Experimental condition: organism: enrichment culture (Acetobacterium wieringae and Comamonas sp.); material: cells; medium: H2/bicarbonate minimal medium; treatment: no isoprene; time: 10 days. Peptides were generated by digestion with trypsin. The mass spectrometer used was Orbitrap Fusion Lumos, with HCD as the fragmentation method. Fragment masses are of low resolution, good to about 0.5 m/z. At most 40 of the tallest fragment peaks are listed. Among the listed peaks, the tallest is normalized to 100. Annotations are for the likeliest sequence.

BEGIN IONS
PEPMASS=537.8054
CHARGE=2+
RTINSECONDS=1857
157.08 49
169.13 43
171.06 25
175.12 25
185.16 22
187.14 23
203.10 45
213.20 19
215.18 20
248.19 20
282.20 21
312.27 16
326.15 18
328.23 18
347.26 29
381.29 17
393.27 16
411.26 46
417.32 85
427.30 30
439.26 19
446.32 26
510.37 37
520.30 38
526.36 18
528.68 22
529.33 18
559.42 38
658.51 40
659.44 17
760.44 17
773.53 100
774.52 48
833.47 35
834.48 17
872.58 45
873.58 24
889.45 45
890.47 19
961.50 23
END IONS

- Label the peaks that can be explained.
  248.19 [y2 +TK], 347.26 [y3 +V], 446.32 [y4 +V], 559.42 [y5 +I], 658.51 [y6 +V], 773.53 [y7 +D], 872.58 [y8 +V], 203.10 [b2 +SD], 417.32 [b4 +VD], 185.16 [b2-H2O], 175.12 [a2], 528.68 [parent-H2O(2+)], 659.44 [y6+i], 774.52 [y7+i], 873.58 [y8+i]

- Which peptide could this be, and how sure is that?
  {"SDVDVIVVTK": "near certain, 99%"}